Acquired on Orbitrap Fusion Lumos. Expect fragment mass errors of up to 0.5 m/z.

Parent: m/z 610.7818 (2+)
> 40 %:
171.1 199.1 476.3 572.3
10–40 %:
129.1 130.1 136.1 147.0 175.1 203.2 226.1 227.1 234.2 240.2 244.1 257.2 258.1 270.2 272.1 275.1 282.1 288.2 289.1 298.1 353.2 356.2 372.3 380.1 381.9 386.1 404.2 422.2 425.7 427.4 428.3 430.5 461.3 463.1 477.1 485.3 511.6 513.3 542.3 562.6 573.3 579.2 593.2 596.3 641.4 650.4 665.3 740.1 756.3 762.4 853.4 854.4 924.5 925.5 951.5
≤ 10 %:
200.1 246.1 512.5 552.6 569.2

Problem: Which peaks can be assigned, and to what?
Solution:
y1+ +K	147.0
y2+ +Q	275.1
y3+ +E	404.2
y5+ +PA	572.3
y8+ +PDS[Phospho]	951.5
y8++	476.3
b2+ +VV	199.1
b3+ +A	270.2
y1-H2O+	129.1
y2-NH3+	258.1
y3-H2O+	386.1
y6-H3PO4+	641.4
y7-H3PO4+	756.3
y8-H3PO4+	853.4
a2+	171.1
y5+ 13C	573.3

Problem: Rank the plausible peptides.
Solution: {"VVAPDS[Phospho]PAEQK": "99%"}

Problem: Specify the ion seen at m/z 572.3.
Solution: m/z 572.3 represents y5+, namely the last 5 residues (PAEQK), charge 1+.

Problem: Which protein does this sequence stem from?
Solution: Pecanex-like protein 2 (Pcnx2, Q5DU28), residues 575 to 585.

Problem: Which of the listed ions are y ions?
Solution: y1, y2, y3, y5 and y8.

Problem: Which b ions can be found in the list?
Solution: b2 and b3.